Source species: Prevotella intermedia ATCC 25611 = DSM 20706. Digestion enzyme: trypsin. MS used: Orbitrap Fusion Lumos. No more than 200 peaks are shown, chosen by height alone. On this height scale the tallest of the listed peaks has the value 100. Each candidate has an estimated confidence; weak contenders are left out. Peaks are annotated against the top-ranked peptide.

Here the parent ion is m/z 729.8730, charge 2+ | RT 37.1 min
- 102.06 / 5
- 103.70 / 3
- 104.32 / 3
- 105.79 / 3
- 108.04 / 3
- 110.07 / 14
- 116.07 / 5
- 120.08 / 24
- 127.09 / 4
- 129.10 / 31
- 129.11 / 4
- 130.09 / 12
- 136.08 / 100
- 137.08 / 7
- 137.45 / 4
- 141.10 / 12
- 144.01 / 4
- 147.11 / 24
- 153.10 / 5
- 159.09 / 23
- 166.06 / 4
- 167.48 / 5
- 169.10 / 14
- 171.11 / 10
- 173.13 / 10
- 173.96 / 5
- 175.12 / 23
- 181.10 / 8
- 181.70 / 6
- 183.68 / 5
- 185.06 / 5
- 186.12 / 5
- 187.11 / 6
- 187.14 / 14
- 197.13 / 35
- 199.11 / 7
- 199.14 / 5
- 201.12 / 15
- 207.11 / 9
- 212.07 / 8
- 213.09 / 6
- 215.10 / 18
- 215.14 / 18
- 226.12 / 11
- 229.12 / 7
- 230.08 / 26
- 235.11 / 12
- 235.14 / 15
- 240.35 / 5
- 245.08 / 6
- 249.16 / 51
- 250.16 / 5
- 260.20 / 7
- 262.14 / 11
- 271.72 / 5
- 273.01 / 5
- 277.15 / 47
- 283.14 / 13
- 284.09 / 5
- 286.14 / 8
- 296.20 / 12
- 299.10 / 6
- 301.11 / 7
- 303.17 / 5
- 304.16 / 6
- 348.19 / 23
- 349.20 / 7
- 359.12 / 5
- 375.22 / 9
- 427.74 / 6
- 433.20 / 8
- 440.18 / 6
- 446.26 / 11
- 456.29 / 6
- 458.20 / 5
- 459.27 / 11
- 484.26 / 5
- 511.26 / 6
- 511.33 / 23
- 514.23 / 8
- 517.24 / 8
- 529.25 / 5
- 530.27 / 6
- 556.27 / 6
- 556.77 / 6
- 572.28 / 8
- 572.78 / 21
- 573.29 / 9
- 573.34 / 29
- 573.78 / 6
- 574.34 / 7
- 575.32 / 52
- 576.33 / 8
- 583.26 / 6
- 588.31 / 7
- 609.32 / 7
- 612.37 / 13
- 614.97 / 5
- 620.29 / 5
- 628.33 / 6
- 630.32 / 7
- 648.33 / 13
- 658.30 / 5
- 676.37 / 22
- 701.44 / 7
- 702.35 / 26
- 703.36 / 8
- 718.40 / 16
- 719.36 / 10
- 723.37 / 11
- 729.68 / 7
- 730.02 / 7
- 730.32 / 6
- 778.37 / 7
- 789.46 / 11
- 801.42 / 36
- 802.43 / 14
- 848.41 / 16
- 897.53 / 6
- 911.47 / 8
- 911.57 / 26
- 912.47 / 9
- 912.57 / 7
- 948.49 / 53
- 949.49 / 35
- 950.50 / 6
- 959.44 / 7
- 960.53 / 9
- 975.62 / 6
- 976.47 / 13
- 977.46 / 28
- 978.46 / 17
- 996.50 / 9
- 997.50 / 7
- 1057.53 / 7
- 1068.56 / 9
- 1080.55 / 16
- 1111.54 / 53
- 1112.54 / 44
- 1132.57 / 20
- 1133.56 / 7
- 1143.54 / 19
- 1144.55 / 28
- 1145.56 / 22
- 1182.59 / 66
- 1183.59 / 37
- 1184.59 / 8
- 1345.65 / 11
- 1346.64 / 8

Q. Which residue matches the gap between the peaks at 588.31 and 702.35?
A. The distance between the peaks is 114.04, which fits the residue mass of asparagine (N), 114.04.

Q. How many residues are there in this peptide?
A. 12 residues long.

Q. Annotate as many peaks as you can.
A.
* 175.12 = y1
* 459.27 = y4
* 588.31 = y5
* 702.35 = y6
* 801.42 = y7
* 948.49 = y8
* 1182.59 = y10
* 1345.65 = y11
* 277.15 = b2
* 348.19 = b3
* 511.26 = b4
* 249.16 = a2
* 102.06 = immonium E
* 120.08 = immonium F
* 136.08 = immonium Y
* 137.08 = immonium Y M+1
* 250.16 = a2 M+1
* 349.20 = b3 M+1
* 703.36 = y6 M+1
* 802.43 = y7 M+1
* 949.49 = y8 M+1
* 950.50 = y8 M+2
* 1183.59 = y10 M+1
* 1184.59 = y10 M+2

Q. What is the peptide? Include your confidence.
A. IYAYFVNEQGVR (confidence 99%)
Probable second peptide in the scan: IRFPGFYDDVEEASKEER/3 at m/z 729.68, with y2 304.16, y3 433.20, y5 648.33, b6 718.40, y6 719.36, y7 848.41, y8 977.46, b8 996.50